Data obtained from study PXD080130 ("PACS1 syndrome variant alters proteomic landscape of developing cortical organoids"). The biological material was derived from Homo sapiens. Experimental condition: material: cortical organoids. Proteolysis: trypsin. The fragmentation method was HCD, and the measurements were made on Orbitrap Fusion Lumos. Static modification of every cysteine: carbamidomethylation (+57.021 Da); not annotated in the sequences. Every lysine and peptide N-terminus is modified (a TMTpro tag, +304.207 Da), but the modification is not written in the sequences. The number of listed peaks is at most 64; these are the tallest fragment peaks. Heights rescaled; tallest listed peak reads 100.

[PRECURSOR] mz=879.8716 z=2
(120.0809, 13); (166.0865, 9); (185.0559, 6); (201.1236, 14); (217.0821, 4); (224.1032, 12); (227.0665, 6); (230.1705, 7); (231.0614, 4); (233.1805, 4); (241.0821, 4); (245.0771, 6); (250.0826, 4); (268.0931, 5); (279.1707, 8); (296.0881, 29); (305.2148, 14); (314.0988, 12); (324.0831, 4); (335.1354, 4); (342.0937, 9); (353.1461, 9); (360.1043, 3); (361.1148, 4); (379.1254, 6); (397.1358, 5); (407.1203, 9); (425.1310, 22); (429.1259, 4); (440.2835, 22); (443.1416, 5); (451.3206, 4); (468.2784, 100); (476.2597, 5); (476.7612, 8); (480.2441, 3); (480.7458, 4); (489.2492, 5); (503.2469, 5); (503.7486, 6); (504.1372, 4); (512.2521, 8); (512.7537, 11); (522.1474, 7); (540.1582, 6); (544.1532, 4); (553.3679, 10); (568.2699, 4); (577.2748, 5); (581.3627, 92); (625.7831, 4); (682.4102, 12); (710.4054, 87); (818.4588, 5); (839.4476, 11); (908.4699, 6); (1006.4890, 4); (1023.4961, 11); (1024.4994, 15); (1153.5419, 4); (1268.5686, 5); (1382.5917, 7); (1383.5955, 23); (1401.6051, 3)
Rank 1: YLEES[Phospho]DEDDLF, probability 99%
Monoisotopic mass: 1757.7245 Da | Backbone bonds with an ion: 6 of 10 | Source protein: DNA topoisomerase 2-alpha (TOP2A, P11388) | Organism: Homo sapiens | Neutral mass: 1757.729 Da | Order not fixed by the main ion series: S5-D9
Fragment ions: imm(F) at 120.08 | y1 at 166.09 | DE-28 internal at 217.08 | DE-18 internal at 227.07 | DD internal at 231.06 | DE internal at 245.08 | y2 at 279.17 | cleaved tag at 305.21 | DED-18 internal at 342.09 | DED internal at 360.10 | a1 at 440.28 | b1 at 468.28 | a2 at 553.37 | b2 at 581.36 | a3 at 682.41 | b3 at 710.41 | b4 at 839.45 | b5-98 at 908.47 | b6-98 at 1023.50 | b9-98 at 1382.59